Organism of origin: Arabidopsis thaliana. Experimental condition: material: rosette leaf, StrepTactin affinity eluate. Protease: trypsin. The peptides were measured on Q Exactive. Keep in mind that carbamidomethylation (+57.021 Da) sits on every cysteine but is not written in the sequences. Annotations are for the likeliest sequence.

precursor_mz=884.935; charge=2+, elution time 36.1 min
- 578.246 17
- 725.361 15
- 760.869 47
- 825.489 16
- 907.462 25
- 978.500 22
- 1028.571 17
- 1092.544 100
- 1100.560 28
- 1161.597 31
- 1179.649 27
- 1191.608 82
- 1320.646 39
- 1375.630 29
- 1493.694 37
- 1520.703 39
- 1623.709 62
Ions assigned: 578.246 -> b5, 760.869 -> y14²⁺, 907.462 -> y8, 978.500 -> y9, 1092.544 -> y10, 1191.608 -> y11, 1320.646 -> y12, 1493.694 -> b14
Top hit: TFAEEVNAAFRDAAEK, probability 99%
Modifications: none
Chemical formula: C77H117N21O27
Matched intensity: 58%
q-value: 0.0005
Precursor neutral mass: 1767.855 Da